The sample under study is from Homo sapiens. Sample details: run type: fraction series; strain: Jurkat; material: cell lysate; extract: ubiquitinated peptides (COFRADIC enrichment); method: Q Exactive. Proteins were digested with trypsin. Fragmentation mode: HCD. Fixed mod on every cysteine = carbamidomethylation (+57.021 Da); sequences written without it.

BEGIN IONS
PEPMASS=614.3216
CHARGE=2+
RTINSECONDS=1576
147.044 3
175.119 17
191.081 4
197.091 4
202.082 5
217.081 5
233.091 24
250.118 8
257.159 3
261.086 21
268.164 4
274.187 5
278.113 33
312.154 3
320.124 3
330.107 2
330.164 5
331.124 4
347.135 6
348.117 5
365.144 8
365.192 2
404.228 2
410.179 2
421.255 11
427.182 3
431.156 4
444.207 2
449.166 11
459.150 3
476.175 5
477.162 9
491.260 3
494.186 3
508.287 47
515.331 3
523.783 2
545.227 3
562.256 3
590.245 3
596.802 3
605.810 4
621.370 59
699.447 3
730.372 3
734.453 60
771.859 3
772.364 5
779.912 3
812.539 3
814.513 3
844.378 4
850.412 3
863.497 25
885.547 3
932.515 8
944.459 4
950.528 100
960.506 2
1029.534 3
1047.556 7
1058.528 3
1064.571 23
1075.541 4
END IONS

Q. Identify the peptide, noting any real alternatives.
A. YNSQ(+0.98)LLSFVR (99%)

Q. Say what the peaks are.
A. 175.12: y1; 274.19: y2; 421.26: y3; 508.29: y4; 621.37: y5; 734.45: y6; 863.50: y7; 950.53: y8; 1064.57: y9; 278.11: b2; 365.14: b3; 494.19: b4; 257.16: y2-NH3; 404.23: y3-NH3; 491.26: y4-NH3; 932.52: y8-H2O; 523.78: y9-H2O 2+; 261.09: b2-NH3; 347.14: b3-H2O; 348.12: b3-NH3; 476.18: b4-H2O; 477.16: b4-NH3; 590.25: b5-NH3; 250.12: a2; 605.81: parent-NH3 2+; 202.08: int NS; 217.08: int SQ(+0.98); 312.15: int SQ(+0.98)L-H2O; 330.16: int SQ(+0.98)L; 331.12: int NSQ(+0.98); 444.21: int NSQ(+0.98)L

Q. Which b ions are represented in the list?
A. b2, b3 and b4.